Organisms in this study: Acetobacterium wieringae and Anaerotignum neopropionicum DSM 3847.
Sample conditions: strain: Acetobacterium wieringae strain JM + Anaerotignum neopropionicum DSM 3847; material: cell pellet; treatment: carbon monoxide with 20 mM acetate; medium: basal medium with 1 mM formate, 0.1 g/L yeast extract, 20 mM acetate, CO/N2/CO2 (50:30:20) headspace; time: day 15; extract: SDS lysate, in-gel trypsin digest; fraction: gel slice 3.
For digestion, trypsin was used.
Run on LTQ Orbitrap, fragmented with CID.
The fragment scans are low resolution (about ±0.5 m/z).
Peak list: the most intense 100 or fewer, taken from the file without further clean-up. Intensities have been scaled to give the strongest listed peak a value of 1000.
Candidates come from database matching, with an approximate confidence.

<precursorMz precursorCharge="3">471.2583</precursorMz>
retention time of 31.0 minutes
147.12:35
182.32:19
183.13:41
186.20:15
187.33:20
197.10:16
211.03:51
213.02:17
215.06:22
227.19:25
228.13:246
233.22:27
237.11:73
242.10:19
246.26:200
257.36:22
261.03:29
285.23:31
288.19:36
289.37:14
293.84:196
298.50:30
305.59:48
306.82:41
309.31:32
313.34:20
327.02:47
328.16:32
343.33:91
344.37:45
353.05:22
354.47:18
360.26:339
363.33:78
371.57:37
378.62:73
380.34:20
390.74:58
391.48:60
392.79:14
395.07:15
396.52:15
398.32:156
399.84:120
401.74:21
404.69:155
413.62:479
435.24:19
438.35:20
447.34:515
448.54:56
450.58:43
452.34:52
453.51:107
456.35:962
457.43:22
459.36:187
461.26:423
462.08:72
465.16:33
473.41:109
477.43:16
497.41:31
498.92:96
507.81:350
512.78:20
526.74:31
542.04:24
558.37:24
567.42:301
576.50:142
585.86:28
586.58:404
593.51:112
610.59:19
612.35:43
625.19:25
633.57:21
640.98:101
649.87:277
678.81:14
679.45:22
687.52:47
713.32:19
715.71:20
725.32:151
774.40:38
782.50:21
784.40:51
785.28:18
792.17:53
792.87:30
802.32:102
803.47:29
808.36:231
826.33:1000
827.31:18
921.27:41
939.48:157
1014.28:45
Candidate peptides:
* LFHPDDTIINVK 0.99
Modified residues: none; Formula: C65H102N16O19; Monoisotopic mass: 1410.7507 Da; Intensity explained: 71%; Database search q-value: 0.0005; Protein match: 3-deoxy-7-phosphoheptulonate synthase (aroF, A0A1F2PIE3); Protein positions: 75-86; Protein's organism: Acetobacterium wieringae
Identified fragments:
147.12 y1
228.13 y2-18
233.22 a2
246.26 y2
293.84 y5^2
343.33 y3-17
360.26 y3
363.33 b6^2
398.32 b3
401.74 y7^2
404.69 b7-18^2
413.62 b7^2
456.35 y4-17
457.43 y4-17 13C
459.36 y8^2
461.26 b8-18^2
473.41 y4
498.92 y9-18^2
507.81 y9^2
567.42 y10-18^2
576.50 y10^2
586.58 y5
640.98 y11-18^2
649.87 y11^2
687.52 y6
725.32 b6
802.32 y7
803.47 y7 13C
808.36 b7-18
826.33 b7
827.31 b7 13C
939.48 b8